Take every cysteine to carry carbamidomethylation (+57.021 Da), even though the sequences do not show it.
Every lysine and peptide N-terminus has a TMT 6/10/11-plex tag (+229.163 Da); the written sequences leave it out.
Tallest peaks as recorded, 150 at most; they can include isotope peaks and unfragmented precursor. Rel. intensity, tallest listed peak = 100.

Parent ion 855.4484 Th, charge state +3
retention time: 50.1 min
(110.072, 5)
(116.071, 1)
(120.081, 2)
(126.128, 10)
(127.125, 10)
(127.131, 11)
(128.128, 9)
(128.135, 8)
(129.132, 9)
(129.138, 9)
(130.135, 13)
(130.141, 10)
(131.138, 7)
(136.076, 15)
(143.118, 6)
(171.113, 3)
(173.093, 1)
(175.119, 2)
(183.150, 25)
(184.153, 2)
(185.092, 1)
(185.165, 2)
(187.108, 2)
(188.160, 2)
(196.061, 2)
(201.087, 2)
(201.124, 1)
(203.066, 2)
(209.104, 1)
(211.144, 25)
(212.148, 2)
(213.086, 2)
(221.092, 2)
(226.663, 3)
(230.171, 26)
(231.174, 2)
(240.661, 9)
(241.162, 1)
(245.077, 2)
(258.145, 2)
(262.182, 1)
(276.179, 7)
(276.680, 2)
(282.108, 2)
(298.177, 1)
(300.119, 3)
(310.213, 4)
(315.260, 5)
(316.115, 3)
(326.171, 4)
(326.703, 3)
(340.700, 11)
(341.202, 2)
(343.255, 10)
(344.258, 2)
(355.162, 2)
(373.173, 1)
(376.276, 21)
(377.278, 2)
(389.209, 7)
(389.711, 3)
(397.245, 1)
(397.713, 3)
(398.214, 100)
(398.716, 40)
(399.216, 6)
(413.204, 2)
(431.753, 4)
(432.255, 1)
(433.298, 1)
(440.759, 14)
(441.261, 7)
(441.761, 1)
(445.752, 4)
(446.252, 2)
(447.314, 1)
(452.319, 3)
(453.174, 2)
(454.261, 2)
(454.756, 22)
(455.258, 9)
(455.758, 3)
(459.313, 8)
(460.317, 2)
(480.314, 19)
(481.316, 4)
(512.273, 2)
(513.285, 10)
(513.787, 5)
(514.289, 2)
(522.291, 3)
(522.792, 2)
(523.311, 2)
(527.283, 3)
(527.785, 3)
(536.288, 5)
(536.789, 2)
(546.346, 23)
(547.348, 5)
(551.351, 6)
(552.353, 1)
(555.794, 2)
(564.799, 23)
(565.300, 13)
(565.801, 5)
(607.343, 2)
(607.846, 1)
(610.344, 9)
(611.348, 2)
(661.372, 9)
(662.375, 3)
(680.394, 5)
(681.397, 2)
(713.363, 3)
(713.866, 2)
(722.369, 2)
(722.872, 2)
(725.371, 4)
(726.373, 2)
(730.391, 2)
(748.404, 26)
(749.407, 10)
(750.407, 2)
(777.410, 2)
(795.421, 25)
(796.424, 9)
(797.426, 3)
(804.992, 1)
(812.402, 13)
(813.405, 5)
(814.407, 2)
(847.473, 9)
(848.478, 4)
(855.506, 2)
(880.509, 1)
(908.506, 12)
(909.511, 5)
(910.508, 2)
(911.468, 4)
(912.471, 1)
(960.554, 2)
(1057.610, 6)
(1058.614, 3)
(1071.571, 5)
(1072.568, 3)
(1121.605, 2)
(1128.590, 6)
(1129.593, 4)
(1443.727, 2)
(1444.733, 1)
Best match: IHAEN[+0.9840]LYGISDPLVSDSM[+15.9949]K
Conf.: 99%
Mods: deamidation on N5 and oxidation on M18; Chemical formula: C107[13C]8H184N24[15N]2O37S; Mass error: -0.5 ppm; Bond coverage: 15 of 18; From protein: Titin (Ttn, A2ASS6); Position in protein: 18775-18793; Neutral mass: 2563.323 Da; Order not fixed by the main ion series: I9-D11, P12-L13
Assignments: 376.276 [y1], 523.311 [y2], 610.344 [y3], 725.371 [y4], 812.402 [y5], 911.468 [y6], 1121.605 [y8], 343.255 [b1], 480.314 [b2], 240.661 [b2^2], 551.351 [b3], 276.179 [b3^2], 680.394 [b4], 340.700 [b4^2], 795.421 [b5], 398.214 [b5^2], 908.506 [b6], 454.756 [b6^2], 1071.571 [b7], 536.288 [b7^2], 1128.590 [b8], 564.799 [b8^2], 1443.727 [b11], 722.369 [b11^2], 459.313 [y2-CH4SO], 546.346 [y3-CH4SO], 661.372 [y4-CH4SO], 748.404 [y5-CH4SO], 847.473 [y6-CH4SO], 960.554 [y7-CH4SO], 1057.610 [y8-CH4SO], 777.410 [b5-H2O], 389.209 [b5-H2O^2], 445.752 [b6-H2O^2], 527.283 [b7-H2O^2], 555.794 [b8-H2O^2], 713.363 [b11-H2O^2], 315.260 [a1], 452.319 [a2], 880.509 [a6], 143.118 [int. GI-CO], 171.113 [int. GI], 173.093 [int. AE-CO], 183.150 [int. PL-CO], 185.092 [int. DP-CO], 187.108 [int. VS], 201.087 [int. AE], 201.124 [int. IS], 203.066 [int. SD], 209.104 [int. HA], 211.144 [int. PL], 213.086 [int. DP], 221.092 [int. YG], 245.077 [int. EN[+0.9840]], 258.145 [int. GIS], 282.108 [int. SDP-H2O], 300.119 [int. SDP], 310.213 [int. PLV], 316.115 [int. AEN[+0.9840]], 326.171 [int. DPL], 373.173 [int. GISD], 397.245 [int. PLVS], 413.204 [int. ISDP], 453.174 [int. HAEN[+0.9840]], 512.273 [int. PLVSD], 110.072 [imm(H)], 136.076 [imm(Y)], 230.171 [whole tag], 126.128 [reporter], 127.125 [reporter], 127.131 [reporter], 128.128 [reporter], 128.135 [reporter], 129.132 [reporter], 129.138 [reporter], 130.135 [reporter], 130.141 [reporter], 131.138 [reporter], 184.153 [int. PL-CO M+1], 212.148 [int. PL M+1], 231.174 [whole tag M+1], 241.162 [b2^2 M+1], 276.680 [b3^2 M+1], 341.202 [b4^2 M+1], 344.258 [b1 M+1], 377.278 [y1 M+1], 389.711 [b5-H2O^2 M+1], 398.716 [b5^2 M+1], 399.216 [b5^2 M+2], 446.252 [b6-H2O^2 M+1], 455.258 [b6^2 M+1], 455.758 [b6^2 M+2], 460.317 [y2-CH4SO M+1], 481.316 [b2 M+1], 527.785 [b7-H2O^2 M+1], 536.789 [b7^2 M+1], 547.348 [y3-CH4SO M+1], 552.353 [b3 M+1], 565.300 [b8^2 M+1], 565.801 [b8^2 M+2], 611.348 [y3 M+1], 662.375 [y4-CH4SO M+1], 681.397 [b4 M+1], 713.866 [b11-H2O^2 M+1], 722.872 [b11^2 M+1], 726.373 [y4 M+1], 749.407 [y5-CH4SO M+1], 750.407 [y5-CH4SO M+2], 796.424 [b5 M+1], 797.426 [b5 M+2], 813.405 [y5 M+1], 814.407 [y5 M+2], 848.478 [y6-CH4SO M+1], 909.511 [b6 M+1], 910.508 [b6 M+2], 912.471 [y6 M+1], 1058.614 [y8-CH4SO M+1], 1072.568 [b7 M+1], 1129.593 [b8 M+1], 1444.733 [b11 M+1]

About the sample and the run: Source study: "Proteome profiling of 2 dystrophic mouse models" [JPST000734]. Organism of origin: Mus musculus. Conditions of this sample: strain: C57BL/6 background; material: tibialis anterior muscle; health: mixed: healthy and Duchenne muscular dystrophy models; time: 80 weeks of age; multiplexed genotypes: wild type, mdx, mdx52 (3 mice each); fraction: IEF fraction 27. The protein sample was treated with trypsin for digestion. Measured on Q Exactive (HCD).